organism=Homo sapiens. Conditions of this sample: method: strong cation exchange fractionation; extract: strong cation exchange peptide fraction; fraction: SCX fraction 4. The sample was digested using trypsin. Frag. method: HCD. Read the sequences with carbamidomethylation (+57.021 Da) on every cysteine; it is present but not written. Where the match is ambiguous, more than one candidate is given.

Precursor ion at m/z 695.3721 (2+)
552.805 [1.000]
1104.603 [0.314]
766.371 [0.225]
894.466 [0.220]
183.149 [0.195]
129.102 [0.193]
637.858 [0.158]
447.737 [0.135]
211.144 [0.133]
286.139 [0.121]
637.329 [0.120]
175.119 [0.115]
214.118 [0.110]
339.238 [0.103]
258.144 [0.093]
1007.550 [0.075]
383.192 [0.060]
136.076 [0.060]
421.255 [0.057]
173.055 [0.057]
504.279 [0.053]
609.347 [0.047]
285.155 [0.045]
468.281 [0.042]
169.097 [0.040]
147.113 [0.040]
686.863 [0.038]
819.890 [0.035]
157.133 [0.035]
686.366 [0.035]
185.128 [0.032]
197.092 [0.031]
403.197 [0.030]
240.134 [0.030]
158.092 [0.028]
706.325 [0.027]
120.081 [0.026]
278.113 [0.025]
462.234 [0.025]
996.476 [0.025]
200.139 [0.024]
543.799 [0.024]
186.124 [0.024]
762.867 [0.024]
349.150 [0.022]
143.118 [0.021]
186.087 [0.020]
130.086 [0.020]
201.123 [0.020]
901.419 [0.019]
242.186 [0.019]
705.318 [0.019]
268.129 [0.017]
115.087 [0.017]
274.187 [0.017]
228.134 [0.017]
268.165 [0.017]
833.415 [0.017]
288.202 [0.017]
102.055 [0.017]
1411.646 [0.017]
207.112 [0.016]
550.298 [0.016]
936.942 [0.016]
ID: DGLPLKESEFVR
Chance of being right: 99%
Could also be: -
PTMs: none
Theoretical neutral mass: 1388.7300 Da
Cleavages seen: 11 of 11
Protein: Titin (TTN, Q8WZ42)
Position in protein: 28527-28538
Measured neutral mass: 1388.730 Da
Stretches of unproven order: none
What each peak is: imm. E = 102.055; imm. F = 120.081; y1-NH3 = 158.092; b2 = 173.055; y1 = 175.119; internal LP-CO = 183.149; internal LP = 211.144; internal LK = 242.186; a3 = 258.144; b3-H2O = 268.129; internal GLP = 268.165; y2 = 274.187; b3 = 286.139; internal PLK = 339.238; b4 = 383.192; y3 = 421.255; y7^2 = 447.737; internal PLKE = 468.281; y8^2 = 504.279; y9-H2O^2 = 543.799; y4 = 550.298; y9^2 = 552.805; y10^2 = 609.347; y5 = 637.329; y11^2 = 637.858; p-H2O^2 = 686.366; p-NH3^2 = 686.863; y6 = 766.371; y7 = 894.466; y8 = 1007.550; y9 = 1104.603